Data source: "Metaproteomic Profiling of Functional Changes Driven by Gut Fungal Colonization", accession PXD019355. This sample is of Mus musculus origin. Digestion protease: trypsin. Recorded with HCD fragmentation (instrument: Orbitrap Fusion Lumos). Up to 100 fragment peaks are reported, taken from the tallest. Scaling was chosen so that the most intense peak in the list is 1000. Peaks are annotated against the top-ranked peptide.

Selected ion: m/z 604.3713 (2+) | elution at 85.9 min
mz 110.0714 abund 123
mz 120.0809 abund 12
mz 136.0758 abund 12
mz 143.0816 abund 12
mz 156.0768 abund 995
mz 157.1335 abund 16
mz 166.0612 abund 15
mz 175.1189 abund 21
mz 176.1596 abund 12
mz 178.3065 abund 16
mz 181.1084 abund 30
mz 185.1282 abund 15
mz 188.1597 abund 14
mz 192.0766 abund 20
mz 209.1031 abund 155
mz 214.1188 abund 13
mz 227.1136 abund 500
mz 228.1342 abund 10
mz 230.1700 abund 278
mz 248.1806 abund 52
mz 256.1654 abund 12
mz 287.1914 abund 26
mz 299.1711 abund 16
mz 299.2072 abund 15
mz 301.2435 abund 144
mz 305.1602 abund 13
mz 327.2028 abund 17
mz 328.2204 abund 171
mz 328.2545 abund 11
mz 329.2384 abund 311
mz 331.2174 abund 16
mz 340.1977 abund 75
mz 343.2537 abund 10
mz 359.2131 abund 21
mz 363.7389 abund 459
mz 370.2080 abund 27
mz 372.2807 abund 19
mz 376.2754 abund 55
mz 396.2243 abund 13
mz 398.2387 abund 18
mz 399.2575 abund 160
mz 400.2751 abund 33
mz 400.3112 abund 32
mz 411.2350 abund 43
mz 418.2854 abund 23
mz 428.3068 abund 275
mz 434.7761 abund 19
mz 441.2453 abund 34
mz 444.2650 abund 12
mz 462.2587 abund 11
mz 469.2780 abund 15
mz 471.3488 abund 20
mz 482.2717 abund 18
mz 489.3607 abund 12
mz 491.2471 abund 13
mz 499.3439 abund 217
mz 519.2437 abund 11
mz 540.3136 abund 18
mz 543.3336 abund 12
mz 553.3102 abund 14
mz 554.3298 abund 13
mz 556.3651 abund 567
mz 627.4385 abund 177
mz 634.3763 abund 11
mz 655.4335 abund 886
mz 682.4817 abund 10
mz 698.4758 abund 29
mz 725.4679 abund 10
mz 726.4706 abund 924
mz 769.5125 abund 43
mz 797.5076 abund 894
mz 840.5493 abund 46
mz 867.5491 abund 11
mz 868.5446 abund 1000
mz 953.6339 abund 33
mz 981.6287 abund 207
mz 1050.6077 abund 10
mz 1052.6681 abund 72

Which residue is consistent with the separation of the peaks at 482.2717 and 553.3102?
The step is 71.0385; alanine (A) has residue mass 71.0371 and matches it.

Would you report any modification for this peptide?
Yes, a TMT 6/10/11-plex tag on the N-terminus.

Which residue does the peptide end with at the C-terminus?
H (histidine).

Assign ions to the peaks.
immonium H 110.0714, AA internal 143.0816, y1 156.0768, AL-CO internal 157.1335, AL internal 185.1282, y2-H2O 209.1031, AAA internal 214.1188, y2 227.1136, VAG internal 228.1342, whole tag 230.1700, AAL internal 256.1654, AGVA internal 299.1711, a1 301.2435, VAGV internal 327.2028, b1 329.2384, y3 340.1977, a2 400.3112, y4 411.2350, b2 428.3068, a3 471.3488, y5 482.2717, b3 499.3439, y6 553.3102, b4 556.3651, a5 627.4385, b5 655.4335, a6 698.4758, b6 726.4706, a7 769.5125, b7 797.5076, a8 840.5493, b8 868.5446, a9 953.6339, b9 981.6287, b10 1052.6681

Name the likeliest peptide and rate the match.
[+229.1629]-VVAGVAAALAH
Match probability: 99%